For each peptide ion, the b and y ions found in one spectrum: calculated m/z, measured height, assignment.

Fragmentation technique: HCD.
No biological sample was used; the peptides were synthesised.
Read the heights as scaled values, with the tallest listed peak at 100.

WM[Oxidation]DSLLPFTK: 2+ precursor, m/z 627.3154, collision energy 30
- 492.2816 / 100% (y4)
- 920.5088 / 63% (y8)
- 1067.5442 / 25% (y9)
- 605.3657 / 20% (y5)
- 805.4818 / 17% (y7)
- 248.1605 / 15% (y2)
- 334.1220 / 14% (b2)
- 718.4498 / 10% (y6)
- 147.1128 / 7% (y1)
- 762.3491 / 6% (b6)
- 395.2289 / 5% (y3)
- 449.1489 / 5% (b3)
- 536.1810 / 3% (b4)
- 649.2650 / 3% (b5)
- 534.2757 / 2% (y9++)

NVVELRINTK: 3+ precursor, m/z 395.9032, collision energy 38
- 147.1128 / 100% (y1)
- 372.7400 / 85% (y6++)
- 437.2613 / 78% (y7++)
- 873.5153 / 73% (y7)
- 475.2875 / 69% (y4)
- 744.4727 / 65% (y6)
- 248.1605 / 53% (y2)
- 486.7955 / 32% (y8++)
- 362.2034 / 25% (y3)
- 214.1186 / 19% (b2)
- 631.3886 / 19% (y5)
- 316.1979 / 12% (y5++)
- 972.5837 / 7% (y8)
- 555.3137 / 5% (b5)
- 313.1870 / 4% (b3)
- 824.4988 / 3% (b7)
- 711.4148 / 2% (b6)

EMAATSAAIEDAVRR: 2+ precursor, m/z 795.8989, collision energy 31
- 501.3256 / 100% (y4)
- 731.3776 / 100% (y14++)
- 175.1190 / 80% (y1)
- 665.8573 / 38% (y13++)
- 332.1275 / 35% (b3)
- 616.3525 / 31% (y5)
- 1416.6787 / 29% (b14)
- 1087.5854 / 14% (y10)
- 544.2964 / 11% (y10++)
- 594.8202 / 11% (y11++)
- 261.0904 / 10% (b2)
- 465.2618 / 9% (y8++)
- 630.3387 / 9% (y12++)
- 733.3185 / 8% (b8)

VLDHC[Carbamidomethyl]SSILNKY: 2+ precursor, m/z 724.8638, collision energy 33
- 310.1761 / 100% (y2)
- 912.4244 / 98% (b8)
- 799.3403 / 92% (b7)
- 1025.5084 / 64% (b9)
- 625.2762 / 48% (b5)
- 465.2456 / 47% (b4)
- 424.2191 / 45% (y3)
- 712.3083 / 33% (b6)
- 1139.5514 / 33% (b10)
- 561.2740 / 31% (y9++)
- 537.3031 / 20% (y4)
- 984.4819 / 20% (y8)
- 618.7875 / 19% (y10++)
- 675.3295 / 19% (y11++)
- 213.1598 / 16% (b2)
- 182.0812 / 12% (y1)
- 1121.5408 / 12% (y9)
- 824.4512 / 11% (y7)
- 1236.5677 / 9% (y10)
- 328.1867 / 8% (b3)
- 400.1738 / 5% (b7++)
- 634.3268 / 5% (b11++)
- 650.3872 / 5% (y5)
- 737.4192 / 5% (y6)
- 456.7158 / 2% (b8++)
- 570.2793 / 2% (b10++)